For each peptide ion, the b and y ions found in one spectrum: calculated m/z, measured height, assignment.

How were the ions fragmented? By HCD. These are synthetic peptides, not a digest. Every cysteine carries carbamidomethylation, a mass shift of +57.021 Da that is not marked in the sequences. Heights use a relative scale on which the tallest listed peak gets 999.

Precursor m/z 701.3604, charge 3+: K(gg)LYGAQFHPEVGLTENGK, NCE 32
(147.113; 130) "y1"
(204.134; 230) "y2"
(318.177; 250) "y3"
(356.229; 240) "b2"
(447.220; 90) "y4"
(519.293; 190) "b3"
(522.272; 130) "y10++"
(530.272; 60) "b8++"
(548.267; 180) "y5"
(590.801; 80) "y11++"
(643.320; 30) "b10++"
(647.351; 50) "b5"
(661.352; 50) "y6"
(664.336; 40) "y12++"
(718.373; 240) "y7"
(721.365; 50) "b12++"
(728.365; 40) "y13++"
(763.884; 60) "y14++"
(775.410; 70) "b6"
(792.394; 350) "y15++"
(817.441; 210) "y8"
(828.431; 30) "b14++"
(873.926; 849) "y16++"
(922.478; 130) "b7"
(930.468; 270) "y17++"
(946.484; 110) "y9"
(1043.537; 999) "y10"
(1059.537; 90) "b8"
(1180.596; 150) "y11"
(1327.664; 60) "y12"

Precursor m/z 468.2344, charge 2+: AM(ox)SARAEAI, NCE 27
(132.102; 230) "y1"
(203.139; 190) "y2"
(219.080; 190) "b2"
(306.112; 20) "b3"
(367.169; 130) "b7++"
(402.687; 80) "b8++"
(432.716; 80) "y8++"
(533.250; 30) "b5"
(559.320; 40) "y5"
(604.287; 40) "b6"
(630.357; 100) "y6"
(717.389; 999) "y7"
(733.330; 310) "b7"
(804.367; 260) "b8"
(864.424; 20) "y8"

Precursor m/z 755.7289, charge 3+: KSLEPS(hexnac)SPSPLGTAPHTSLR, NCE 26
(175.119; 30) "y1"
(307.174; 20) "y5++"
(355.701; 330) "y6++"
(375.235; 30) "y3"
(391.219; 110) "y7++"
(458.261; 310) "b4"
(470.254; 90) "y9++"
(476.283; 90) "y4"
(575.322; 380) "y11++"
(667.365; 90) "y13++"
(710.394; 999) "y6"
(781.432; 160) "y7"
(882.479; 150) "y8"
(895.452; 50) "b16++"
(904.463; 140) "y16++"
(939.501; 370) "y9"
(968.984; 30) "y17++"
(1116.542; 150) "b9"
(1149.637; 120) "y11"
(1555.785; 30) "b14"

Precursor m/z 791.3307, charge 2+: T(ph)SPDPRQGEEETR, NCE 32
(276.167; 50) "y2"
(534.252; 10) "y4"
(551.268; 999) "y9++"
(657.308; 10) "y11++"
(700.824; 40) "y12++"
(720.316; 10) "y6"

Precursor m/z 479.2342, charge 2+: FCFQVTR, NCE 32
(175.119; 80) "y1"
(276.167; 70) "y2"
(308.106; 210) "b2"
(375.235; 130) "y3"
(405.700; 50) "y6++"
(455.175; 10) "b3"
(503.294; 290) "y4"
(650.362; 999) "y5"
(810.393; 350) "y6"

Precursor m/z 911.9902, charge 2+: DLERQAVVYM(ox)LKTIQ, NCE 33
(147.076; 529) "y1"
(229.118; 90) "b2"
(260.160; 160) "y2"
(358.161; 30) "b3"
(361.208; 40) "y3"
(406.717; 80) "b7++"
(456.251; 120) "b8++"
(489.303; 210) "y4"
(514.262; 90) "b4"
(537.783; 120) "b9++"
(602.387; 80) "y5"
(611.300; 90) "b10++"
(642.321; 40) "b5"
(713.358; 130) "b6"
(749.423; 40) "y6"
(782.414; 440) "b13++"
(812.426; 519) "b7"
(838.956; 70) "b14++"
(854.477; 30) "y14++"
(911.495; 999) "b8"
(912.486; 450) "y7"
(1074.558; 380) "b9"
(1221.593; 260) "b10"
(1334.677; 160) "b11"

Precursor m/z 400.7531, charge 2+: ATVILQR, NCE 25
(173.092; 240) "b2"
(175.119; 80) "y1"
(265.176; 20) "y4++"
(272.160; 60) "b3"
(303.178; 120) "y2"
(314.711; 60) "y5++"
(365.235; 10) "y6++"
(385.245; 30) "b4"
(416.262; 679) "y3"
(529.346; 999) "y4"
(628.414; 819) "y5"
(729.462; 50) "y6"